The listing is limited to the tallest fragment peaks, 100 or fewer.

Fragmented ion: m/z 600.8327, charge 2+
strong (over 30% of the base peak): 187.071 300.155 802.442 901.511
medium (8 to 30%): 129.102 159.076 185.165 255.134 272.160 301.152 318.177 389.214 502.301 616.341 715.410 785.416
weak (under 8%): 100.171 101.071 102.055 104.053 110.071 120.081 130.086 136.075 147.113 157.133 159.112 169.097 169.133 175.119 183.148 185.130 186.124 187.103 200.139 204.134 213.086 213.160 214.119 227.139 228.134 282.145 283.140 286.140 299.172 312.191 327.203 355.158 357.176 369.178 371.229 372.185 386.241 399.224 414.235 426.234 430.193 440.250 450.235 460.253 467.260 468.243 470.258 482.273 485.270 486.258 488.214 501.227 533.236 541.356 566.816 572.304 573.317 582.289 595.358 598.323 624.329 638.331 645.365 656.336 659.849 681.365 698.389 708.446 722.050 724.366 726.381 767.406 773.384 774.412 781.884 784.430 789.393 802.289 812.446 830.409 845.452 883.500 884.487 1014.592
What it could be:
#1 DALVSVNLANGK | 99%
Calculated monoisotopic mass: 1199.6510 Da
Error: -0.1 ppm
Explained intensity: 77%
Backbone bonds with an ion: 10 of 11
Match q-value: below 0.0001
From protein: Efflux transporter, RND family, MFP subunit (Amuc_2029, B2UP68)
Precursor neutral mass: 1199.651 Da
Marked peaks: y1 = 147.113 | y2 = 204.134 | y3 = 318.177 | y4 = 389.214 | y5 = 502.301 | y6 = 616.341 | y7 = 715.410 | y8 = 802.442 | y9 = 901.511 | y10 = 1014.592 | b2 = 187.071 | b3 = 300.155 | b4 = 399.224 | b5 = 486.258 | b8 = 812.446 | y1-H2O = 129.102 | y1-NH3 = 130.086 | y2-H2O = 186.124 | y3-NH3 = 301.152 | y4-NH3 = 372.185 | y5-NH3 = 485.270 | y7-NH3 = 698.389 | y8-H2O = 784.430 | y8-NH3 = 785.416 | y9-NH3 = 884.487 | b3-H2O = 282.145 | b5-H2O = 468.243 | a2 = 159.076 | a3 = 272.160 | a4 = 371.229 | internal AL-CO = 157.133 | internal AL = 185.130 | internal LV-CO = 185.165 | internal NL-CO = 200.139 | internal LV = 213.160 | internal VN = 214.119 | internal NL = 228.134 | internal NLA = 299.172 | internal VNL = 327.203 | internal SVNL = 414.235

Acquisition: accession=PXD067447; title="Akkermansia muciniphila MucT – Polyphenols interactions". Organism of origin: Akkermansia muciniphila ATCC BAA-835. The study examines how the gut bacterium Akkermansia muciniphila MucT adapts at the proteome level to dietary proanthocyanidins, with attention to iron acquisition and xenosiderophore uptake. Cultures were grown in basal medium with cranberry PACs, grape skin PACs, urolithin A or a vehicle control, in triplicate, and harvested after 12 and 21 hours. Sample details: strain: MucT (ATCC BAA-835); material: cells; medium: basal medium; treatment: vehicle control; time: 21 h. Digestion: trypsin. Tandem mass spectra were obtained on Orbitrap Exploris 480 by means of HCD fragmentation.